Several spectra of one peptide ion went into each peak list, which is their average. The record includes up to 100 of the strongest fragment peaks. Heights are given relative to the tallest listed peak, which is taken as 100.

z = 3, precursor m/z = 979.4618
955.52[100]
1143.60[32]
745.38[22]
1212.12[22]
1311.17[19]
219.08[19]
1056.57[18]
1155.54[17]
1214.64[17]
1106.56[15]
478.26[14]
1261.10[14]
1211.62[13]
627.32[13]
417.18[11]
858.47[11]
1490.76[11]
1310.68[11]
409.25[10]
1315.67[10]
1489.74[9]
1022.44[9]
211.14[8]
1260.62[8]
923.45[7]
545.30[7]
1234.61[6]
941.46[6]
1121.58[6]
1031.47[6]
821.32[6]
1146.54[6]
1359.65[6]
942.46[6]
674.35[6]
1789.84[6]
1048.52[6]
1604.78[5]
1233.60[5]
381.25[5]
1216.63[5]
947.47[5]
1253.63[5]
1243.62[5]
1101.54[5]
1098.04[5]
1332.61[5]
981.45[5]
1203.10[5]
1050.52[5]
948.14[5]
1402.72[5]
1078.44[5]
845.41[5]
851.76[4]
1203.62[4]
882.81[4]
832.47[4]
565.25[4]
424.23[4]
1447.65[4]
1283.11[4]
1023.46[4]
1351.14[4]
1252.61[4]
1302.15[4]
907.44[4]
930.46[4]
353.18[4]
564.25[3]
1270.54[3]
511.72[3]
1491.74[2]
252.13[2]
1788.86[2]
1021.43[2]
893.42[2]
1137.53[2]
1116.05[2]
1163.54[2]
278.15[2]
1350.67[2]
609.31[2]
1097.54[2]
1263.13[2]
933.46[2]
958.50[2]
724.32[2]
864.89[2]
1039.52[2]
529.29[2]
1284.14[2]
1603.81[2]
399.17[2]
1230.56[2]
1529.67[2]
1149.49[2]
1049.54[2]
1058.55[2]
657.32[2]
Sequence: M[Oxidation]APTPIPTRS[Phospho]PSDSSTASTPIAEQIER
Reliability: strong, 85%
Also possible: M[Oxidation]APTPIPT[Phospho]RSPSDSSTASTPIAEQIER - very weak, 10%
Modifications: oxidation on M1 and phosphorylation on S10
Chemical formula: C119H199N34O48PS
Monoisotopic mass: 2935.3634 Da
Species: Mus musculus
Labelled peaks, taking the likeliest candidate: int. PI = 211.14, b2 = 219.08, b3-CH4SO = 252.13, b4-CH4SO = 353.18, b4-H2O = 399.17, int. PTPI = 409.25, b4 = 417.18, y8^2 = 478.26, y4 = 545.30, b6-H2O = 609.31, b6 = 627.32, y5-NH3 = 657.32, y5 = 674.35, b13^2 = 724.32, y6 = 745.38, y7 = 858.47, y26^3 = 930.46, b19-H3PO4^2 = 942.46, y8 = 955.52, y9 = 1056.57, y21-H3PO4^2 = 1106.56, y10 = 1143.60, y21-H2O^2 = 1146.54, y21^2 = 1155.54, y11 = 1214.64, b12-H3PO4 = 1234.61, y25-H3PO4^2 = 1310.68, y25-H3PO4^2+i = 1311.17, y12 = 1315.67, b12 = 1332.61, y25-H2O^2 = 1350.67, y25-NH3^2 = 1351.14, y25^2 = 1359.65, y13 = 1402.72, b13 = 1447.65, y14 = 1489.74, y14+i = 1490.76, y15 = 1604.78, y17 = 1788.86

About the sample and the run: Sampled organism(s): Mus musculus. Fragmentation | HCD.